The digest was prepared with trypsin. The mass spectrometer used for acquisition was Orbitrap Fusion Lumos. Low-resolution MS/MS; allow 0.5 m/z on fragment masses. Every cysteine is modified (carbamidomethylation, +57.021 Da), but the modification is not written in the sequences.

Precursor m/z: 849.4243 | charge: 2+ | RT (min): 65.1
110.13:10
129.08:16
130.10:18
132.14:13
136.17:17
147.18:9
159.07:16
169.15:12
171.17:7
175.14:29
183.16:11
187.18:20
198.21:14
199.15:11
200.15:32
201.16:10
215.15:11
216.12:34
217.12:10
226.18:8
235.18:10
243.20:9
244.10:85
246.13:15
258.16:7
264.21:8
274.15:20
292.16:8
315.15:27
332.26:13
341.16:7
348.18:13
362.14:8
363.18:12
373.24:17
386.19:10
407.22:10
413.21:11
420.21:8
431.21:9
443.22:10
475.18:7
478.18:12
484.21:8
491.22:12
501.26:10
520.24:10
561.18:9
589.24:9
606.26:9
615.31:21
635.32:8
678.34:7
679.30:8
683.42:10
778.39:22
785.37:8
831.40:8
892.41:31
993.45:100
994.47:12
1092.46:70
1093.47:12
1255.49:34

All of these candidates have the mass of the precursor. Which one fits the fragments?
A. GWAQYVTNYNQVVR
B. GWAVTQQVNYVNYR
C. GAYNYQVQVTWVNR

Answer: A, GWAQYVTNYNQVVR. b and y ions with a match: 14 for A, 3 for B and 5 for C.

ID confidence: 99%
Fragment annotation: [(136.17, "Y immonium"), (159.07, "W immonium"), (175.14, "y1+"), (216.12, "a2+"), (244.10, "b2+"), (274.15, "y2+"), (315.15, "b3+"), (373.24, "y3+"), (443.22, "b4+"), (484.21, "y4-NH3+"), (501.26, "y4+"), (589.24, "b5-NH3+"), (606.26, "b5+"), (615.31, "y5+"), (778.39, "y6+"), (892.41, "y7+"), (993.45, "y8+"), (994.47, "y8+ isotope"), (1092.46, "y9+"), (1093.47, "y9+ isotope"), (1255.49, "y10+")]